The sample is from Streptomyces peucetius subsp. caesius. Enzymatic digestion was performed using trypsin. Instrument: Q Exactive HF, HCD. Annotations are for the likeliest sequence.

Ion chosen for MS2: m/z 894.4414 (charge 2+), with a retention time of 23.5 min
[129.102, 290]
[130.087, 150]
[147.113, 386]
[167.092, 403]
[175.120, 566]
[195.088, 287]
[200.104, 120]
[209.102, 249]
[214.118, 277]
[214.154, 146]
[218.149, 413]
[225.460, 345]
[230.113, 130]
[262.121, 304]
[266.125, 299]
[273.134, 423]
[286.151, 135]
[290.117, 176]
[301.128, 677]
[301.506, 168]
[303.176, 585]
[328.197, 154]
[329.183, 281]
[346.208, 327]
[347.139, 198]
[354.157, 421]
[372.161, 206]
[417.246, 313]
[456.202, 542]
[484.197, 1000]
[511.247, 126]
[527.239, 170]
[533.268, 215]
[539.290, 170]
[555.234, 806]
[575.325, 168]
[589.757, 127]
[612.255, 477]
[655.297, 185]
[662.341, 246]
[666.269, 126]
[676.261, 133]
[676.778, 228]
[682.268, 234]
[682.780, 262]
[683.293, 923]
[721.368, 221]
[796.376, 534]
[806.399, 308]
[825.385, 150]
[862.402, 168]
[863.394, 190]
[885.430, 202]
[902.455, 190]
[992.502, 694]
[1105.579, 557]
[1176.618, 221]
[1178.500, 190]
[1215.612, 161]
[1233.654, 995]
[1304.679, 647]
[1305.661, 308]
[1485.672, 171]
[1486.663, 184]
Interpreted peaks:
m/z 484.20: b4+
m/z 1233.65: y14+
m/z 683.29: b7+
m/z 555.23: b5+
m/z 992.50: y11+
m/z 1304.68: y15+
m/z 1105.58: y12+
m/z 456.20: a4+
m/z 796.38: b8+
m/z 612.26: b6+
m/z 218.15: y2+
m/z 167.09: internal-GH-CO
m/z 147.11: y1+
m/z 346.21: y3+
m/z 417.25: y4+
m/z 806.40: y9+
m/z 262.12: a2+
m/z 266.13: internal-GHA
m/z 129.10: y1-H2O+
m/z 195.09: internal-GH
m/z 329.18: y3-NH3+
m/z 209.10: internal-HA
m/z 662.34: y7+
m/z 721.37: y16++
m/z 1176.62: y13+
m/z 885.43: prec-H2O++
m/z 347.14: b3+
m/z 655.30: a7+
m/z 290.12: b2+
m/z 527.24: a5+
m/z 328.20: y3-H2O+
m/z 130.09: y1-NH3+
m/z 230.11: internal-GTA
m/z 511.25: b11-H2O++
m/z 200.10: internal-AQ
Best candidate: (+57.02)-TMGHAGAIVSGSSGTAQAK
Chance of being right: 0.70
Neutral mass: 1786.868 Da